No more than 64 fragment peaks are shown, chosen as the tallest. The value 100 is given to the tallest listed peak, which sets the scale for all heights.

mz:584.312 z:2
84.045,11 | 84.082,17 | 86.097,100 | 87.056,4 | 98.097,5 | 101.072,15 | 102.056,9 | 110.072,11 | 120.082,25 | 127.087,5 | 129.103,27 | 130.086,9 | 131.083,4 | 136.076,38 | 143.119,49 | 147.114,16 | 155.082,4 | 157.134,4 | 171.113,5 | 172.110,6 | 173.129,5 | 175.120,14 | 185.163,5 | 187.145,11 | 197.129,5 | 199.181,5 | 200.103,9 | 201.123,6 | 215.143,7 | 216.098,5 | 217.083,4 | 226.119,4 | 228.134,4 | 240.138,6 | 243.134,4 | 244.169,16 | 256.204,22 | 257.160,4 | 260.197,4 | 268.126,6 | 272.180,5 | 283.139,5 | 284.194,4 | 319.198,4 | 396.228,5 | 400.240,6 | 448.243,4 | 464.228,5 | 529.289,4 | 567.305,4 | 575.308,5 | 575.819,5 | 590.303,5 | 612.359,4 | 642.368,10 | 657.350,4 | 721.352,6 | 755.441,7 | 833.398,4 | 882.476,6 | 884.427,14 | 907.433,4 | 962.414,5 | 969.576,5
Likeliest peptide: (cam)-ILYMAAETAK [75%]
Measured neutral mass: 1166.609 Da
What each peak is: y1 147.114; y3 319.198; y4 448.243; y6 590.303; y7 721.352; y8 884.427; b1 171.113; b2 284.194; y1-H2O 129.103; y1-NH3 130.086; y2-NH3 201.123; a1 143.119; a2 256.204; precursor-H2O++ 575.308; Imm-E-H2O 84.045; Imm-K-NH3 84.082; Imm-L/I 86.097; Imm-E 102.056; Imm-Y 136.076

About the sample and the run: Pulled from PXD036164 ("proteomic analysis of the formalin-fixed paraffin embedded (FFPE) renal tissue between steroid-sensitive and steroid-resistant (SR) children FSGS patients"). Material from Homo sapiens was analysed. Sample conditions: material: kidney biopsy, formalin-fixed paraffin-embedded; clinical group: focal segmental glomerulosclerosis (children). The proteins underwent trypsin digestion. Spectra from Q Exactive HF, fragmentation method HCD.